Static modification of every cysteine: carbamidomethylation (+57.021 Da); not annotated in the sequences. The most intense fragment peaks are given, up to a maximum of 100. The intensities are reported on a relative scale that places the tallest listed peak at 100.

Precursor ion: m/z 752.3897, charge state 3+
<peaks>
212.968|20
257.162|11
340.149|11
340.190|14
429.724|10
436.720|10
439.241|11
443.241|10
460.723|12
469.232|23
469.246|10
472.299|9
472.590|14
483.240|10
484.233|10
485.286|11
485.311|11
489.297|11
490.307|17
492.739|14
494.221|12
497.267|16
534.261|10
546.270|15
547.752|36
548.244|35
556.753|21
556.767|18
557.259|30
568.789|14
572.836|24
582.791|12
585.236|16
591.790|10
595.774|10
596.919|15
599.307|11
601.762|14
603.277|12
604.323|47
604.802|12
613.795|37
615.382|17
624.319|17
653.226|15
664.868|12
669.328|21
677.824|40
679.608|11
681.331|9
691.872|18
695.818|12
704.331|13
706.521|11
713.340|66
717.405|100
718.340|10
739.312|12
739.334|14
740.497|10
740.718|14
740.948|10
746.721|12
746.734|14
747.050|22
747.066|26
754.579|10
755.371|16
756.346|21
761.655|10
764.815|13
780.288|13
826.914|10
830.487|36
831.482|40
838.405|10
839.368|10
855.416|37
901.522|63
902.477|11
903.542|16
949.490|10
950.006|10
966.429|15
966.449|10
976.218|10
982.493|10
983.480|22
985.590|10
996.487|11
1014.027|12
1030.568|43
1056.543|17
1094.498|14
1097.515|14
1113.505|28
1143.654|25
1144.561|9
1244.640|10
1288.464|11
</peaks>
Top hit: QTEKDPGVQELEALIDTIQK (99%)
Calculated mass: 2254.1693 Da
Mass error: -9.7 ppm
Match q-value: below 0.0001
Order taken from the database: Q1-G7, T17-K20
Peak annotations: [(717.405, "y6"), (713.340, "b13++"), (901.522, "y8"), (604.323, "y5"), (1030.568, "y9"), (677.824, "b12++"), (855.416, "b8"), (830.487, "y7"), (547.752, "b10-H2O++"), (548.244, "b10-NH3++"), (1143.654, "y10"), (747.050, "p-NH3+++ isotope"), (983.480, "b9"), (756.346, "b7"), (691.872, "y12-H2O++"), (556.767, "b10++"), (585.236, "b5-NH3"), (739.334, "b7-NH3"), (1094.498, "b10-H2O"), (704.331, "b13-H2O++"), (746.721, "p-NH3+++"), (489.297, "y4"), (469.246, "b4-H2O"), (966.449, "b9-NH3"), (982.493, "b18-NH3++"), (483.240, "b9-H2O++")]

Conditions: Sample details: organism: Macaca fascicularis; material: sperm. Proteins were proteolysed with trypsin. Mass spectrometer used: timsTOF Pro.